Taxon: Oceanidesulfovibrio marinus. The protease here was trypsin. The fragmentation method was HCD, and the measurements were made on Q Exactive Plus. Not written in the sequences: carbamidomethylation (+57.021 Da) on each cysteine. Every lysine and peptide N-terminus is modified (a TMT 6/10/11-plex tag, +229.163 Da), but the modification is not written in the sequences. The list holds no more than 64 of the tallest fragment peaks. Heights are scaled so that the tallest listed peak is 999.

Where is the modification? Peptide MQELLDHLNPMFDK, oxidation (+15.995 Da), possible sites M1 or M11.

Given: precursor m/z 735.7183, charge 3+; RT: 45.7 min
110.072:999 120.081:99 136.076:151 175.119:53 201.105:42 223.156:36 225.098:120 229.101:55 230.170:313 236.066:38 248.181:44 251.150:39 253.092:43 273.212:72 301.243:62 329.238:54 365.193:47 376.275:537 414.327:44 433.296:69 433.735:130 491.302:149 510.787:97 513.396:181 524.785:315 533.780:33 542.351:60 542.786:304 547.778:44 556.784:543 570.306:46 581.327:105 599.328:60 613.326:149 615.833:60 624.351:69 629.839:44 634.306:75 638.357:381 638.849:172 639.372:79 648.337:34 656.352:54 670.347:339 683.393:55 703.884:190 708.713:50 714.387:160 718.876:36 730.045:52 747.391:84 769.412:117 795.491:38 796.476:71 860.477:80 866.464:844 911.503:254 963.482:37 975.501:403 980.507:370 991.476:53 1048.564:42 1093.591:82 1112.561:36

Ion(s) b7²⁺ at 556.784, y5 at 866.464 and b6 at 975.501: match for M1, no match for M11. The modification lies on M1, hence M(ox)QELLDHLNPMFDK.

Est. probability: 0.99
Matched peaks: imm H 110.072, imm F 120.081, int(PM-CO) 201.105, int(HL-CO) 223.156, int(DH-CO) 225.098, int(PM) 229.101, cleaved tag 230.170, int(HL) 251.150, int(DH) 253.092, int(HLN) 365.193, y1 376.275, y5²⁺ 433.735, y2 491.302, b7-H2O²⁺ 547.778, b7²⁺ 556.784, b3-CH4SO 570.306, b8²⁺ 613.326, y8²⁺ 615.833, b3 634.306, b9²⁺ 670.347, b4-CH4SO 683.393, p-CH4SO³⁺ 714.387, b10²⁺ 718.876, p-NH3³⁺ 730.045, b4 747.391, y4 769.412, b5-CH4SO 796.476, b5 860.477, y5 866.464, b6-CH4SO 911.503, y6-NH3 963.482, b6 975.501, y6 980.507, b7-CH4SO 1048.564, y7 1093.591, b7 1112.561